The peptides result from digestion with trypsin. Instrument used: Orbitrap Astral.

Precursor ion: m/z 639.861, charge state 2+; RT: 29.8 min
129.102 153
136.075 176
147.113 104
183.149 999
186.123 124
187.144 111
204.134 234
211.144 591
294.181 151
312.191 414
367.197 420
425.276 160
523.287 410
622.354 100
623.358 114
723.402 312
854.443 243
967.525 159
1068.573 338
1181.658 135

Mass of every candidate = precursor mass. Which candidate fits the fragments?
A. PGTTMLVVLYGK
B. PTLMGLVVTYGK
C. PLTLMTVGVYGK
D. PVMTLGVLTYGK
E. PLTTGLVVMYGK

Which one? C, PLTLMTVGVYGK.

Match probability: 99%
Labelled peaks:
- y1, 147.113
- y2, 204.134
- y3, 367.197
- y5, 523.287
- y6, 622.354
- y7, 723.402
- y8, 854.443
- y9, 967.525
- y10, 1068.573
- y11, 1181.658
- b2, 211.144
- b3, 312.191
- b4, 425.276
- y1-H2O, 129.102
- y2-H2O, 186.123
- b3-H2O, 294.181
- a2, 183.149
- Imm-Y, 136.075